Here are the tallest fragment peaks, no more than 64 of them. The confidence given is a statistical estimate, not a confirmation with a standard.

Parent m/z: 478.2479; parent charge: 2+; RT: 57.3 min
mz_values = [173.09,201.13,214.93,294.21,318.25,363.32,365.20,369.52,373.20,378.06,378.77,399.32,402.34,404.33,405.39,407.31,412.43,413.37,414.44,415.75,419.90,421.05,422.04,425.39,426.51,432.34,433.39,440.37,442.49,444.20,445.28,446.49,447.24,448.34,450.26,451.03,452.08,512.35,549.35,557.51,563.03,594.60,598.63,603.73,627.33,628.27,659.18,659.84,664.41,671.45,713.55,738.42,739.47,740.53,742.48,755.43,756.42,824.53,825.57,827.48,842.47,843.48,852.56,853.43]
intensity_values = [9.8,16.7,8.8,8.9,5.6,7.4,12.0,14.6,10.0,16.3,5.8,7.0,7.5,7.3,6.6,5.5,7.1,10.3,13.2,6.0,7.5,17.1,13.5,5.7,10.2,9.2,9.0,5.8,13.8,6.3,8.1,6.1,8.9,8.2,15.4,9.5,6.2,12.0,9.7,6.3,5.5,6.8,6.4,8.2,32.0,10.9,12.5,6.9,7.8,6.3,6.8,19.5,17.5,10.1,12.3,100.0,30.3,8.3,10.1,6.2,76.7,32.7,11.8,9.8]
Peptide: ISQDFAFK
Confidence in the match: firm, 99%
Modified residues: none
Monoisotopic mass: 954.4811 Da
Precursor error: +0.2 ppm
Backbone bonds with an ion: 6 of 7
Protein match: DNA polymerase III subunit gamma/tau (dnaX, Q601S8)
Residues: 323-330
Taxon: Mesomycoplasma hyopneumoniae
Neutral mass: 954.481 Da
Order taken from the database: F7-K8
Peak annotations:
173.09 a2
201.13 b2
294.21 y2
365.20 y3
444.20 b4
512.35 y4
627.33 y5
628.27 y5 isotope
738.42 y6-NH3
755.43 y6
756.42 y6 isotope
842.47 y7
843.48 y7 isotope

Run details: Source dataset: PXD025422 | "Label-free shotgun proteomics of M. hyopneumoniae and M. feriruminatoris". The study's record names Mesomycoplasma hyopneumoniae 232 and Mycoplasma feriruminatoris. Sample conditions: strain: 232; material: cells; medium: Hayflick medium without glucose with 0.5% sodium pyruvate; time: 48 h growth. The digestion used trypsin. The measurements used LTQ Orbitrap Velos as the mass spectrometer and CID for fragmentation. Fragment tolerance: 0.5 m/z.